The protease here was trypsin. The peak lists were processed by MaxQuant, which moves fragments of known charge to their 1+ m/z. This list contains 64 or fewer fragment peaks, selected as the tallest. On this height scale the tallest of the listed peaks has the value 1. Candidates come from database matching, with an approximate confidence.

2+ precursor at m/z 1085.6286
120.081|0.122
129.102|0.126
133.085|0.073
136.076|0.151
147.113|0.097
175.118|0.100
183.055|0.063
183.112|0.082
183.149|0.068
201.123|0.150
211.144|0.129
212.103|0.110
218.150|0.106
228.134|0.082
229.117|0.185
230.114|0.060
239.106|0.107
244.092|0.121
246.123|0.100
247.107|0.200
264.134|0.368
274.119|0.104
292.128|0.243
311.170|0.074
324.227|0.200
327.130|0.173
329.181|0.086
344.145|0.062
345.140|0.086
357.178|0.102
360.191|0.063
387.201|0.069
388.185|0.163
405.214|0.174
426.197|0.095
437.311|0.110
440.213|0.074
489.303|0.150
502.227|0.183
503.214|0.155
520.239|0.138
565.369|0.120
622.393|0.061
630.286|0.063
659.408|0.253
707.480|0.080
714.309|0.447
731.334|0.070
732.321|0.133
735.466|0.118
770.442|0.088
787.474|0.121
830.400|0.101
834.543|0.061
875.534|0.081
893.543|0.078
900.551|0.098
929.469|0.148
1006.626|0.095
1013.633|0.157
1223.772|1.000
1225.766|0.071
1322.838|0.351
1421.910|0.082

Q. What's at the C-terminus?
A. The residue is lysine (K).

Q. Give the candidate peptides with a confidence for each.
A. QYLDQTVVPILLQGLSALAK, confident

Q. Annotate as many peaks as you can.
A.
m/z 147.113: y1+
m/z 218.150: y2+
m/z 489.303: y5+
m/z 659.408: y7+
m/z 900.551: y9+
m/z 1013.633: y10+
m/z 1223.772: y12+
m/z 1322.838: y13+
m/z 1421.910: y14+
m/z 292.128: b2+
m/z 405.214: b3+
m/z 520.239: b4+
m/z 129.102: y1-H2O+
m/z 201.123: y2-NH3+
m/z 770.442: y8-NH3+
m/z 274.119: b2-H2O+
m/z 387.201: b3-H2O+
m/z 388.185: b3-NH3+
m/z 502.227: b4-H2O+
m/z 503.214: b4-NH3+
m/z 630.286: b5-H2O+
m/z 731.334: b6-H2O+
m/z 732.321: b6-NH3+
m/z 830.400: b7-H2O+
m/z 929.469: b8-H2O+
m/z 264.134: a2+
m/z 183.149: PI-CO internal
m/z 211.144: PI internal
m/z 212.103: QT-H2O internal
m/z 229.117: LD internal
m/z 230.114: QT internal
m/z 244.092: DQ internal
m/z 311.170: QTV-H2O internal
m/z 324.227: PIL internal
m/z 327.130: DQT-H2O internal
m/z 329.181: QTV internal
m/z 345.140: DQT internal
m/z 357.178: LDQ internal
m/z 437.311: PILL internal
m/z 565.369: PILLQ internal
m/z 622.393: PILLQG internal
m/z 136.076: immonium Y

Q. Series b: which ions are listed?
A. b2, b3 and b4.

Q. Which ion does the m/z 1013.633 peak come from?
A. The peak at m/z 1013.633 is y10+: the last 10 residues (LLQGLSALAK), charge 1+.

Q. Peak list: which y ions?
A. y1, y2, y5, y7, y9, y10, y12, y13 and y14.